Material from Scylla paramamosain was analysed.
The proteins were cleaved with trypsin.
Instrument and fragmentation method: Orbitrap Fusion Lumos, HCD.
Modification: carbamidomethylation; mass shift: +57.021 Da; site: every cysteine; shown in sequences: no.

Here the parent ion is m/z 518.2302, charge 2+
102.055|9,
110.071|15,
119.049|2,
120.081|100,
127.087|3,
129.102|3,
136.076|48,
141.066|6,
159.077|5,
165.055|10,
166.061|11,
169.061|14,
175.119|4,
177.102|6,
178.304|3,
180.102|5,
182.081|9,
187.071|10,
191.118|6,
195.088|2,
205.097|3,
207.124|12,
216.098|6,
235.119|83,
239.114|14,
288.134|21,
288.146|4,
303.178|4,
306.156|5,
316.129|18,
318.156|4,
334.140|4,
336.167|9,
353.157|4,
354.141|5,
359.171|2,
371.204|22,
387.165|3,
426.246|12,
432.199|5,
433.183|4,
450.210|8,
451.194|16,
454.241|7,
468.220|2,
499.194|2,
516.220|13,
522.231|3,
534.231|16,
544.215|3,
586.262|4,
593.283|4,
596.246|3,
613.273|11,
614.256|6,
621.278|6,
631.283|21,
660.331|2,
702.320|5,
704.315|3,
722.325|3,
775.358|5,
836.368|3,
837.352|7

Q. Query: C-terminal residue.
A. Tyrosine, Y.

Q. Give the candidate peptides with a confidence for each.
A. EGFAPHTNY, probability 99%

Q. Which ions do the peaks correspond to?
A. 102.06: a(1), 110.07: Imm-H, 120.08: Imm-F, 136.08: Imm-Y, 159.08: a(2), 169.06: b(2)-H2O, 177.10: internal GF-CO, 182.08: y(1), 187.07: b(2), 205.10: internal GF, 207.12: internal PH-CO, 216.10: internal TN, 235.12: internal PH, 239.11: internal HT, 306.16: internal APH, 316.13: b(3)-H2O, 318.16: internal PHT-H2O, 334.14: b(3), 336.17: internal PHT, 353.16: internal HTN, 387.17: b(4)-H2O, 450.21: internal PHTN, 516.22: y(4)-H2O, 534.23: y(4), 613.27: y(5)-H2O, 614.26: y(5)-NH3, 621.28: b(6)-H2O, 631.28: y(5), 702.32: y(6), 722.33: b(7)-H2O, 836.37: b(8)-H2O, 837.35: b(8)-NH3

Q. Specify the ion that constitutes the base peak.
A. Ion Imm-F is the peak at m/z 120.081: the immonium ion of phenylalanine.

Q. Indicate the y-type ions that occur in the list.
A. y1, y4, y5 and y6.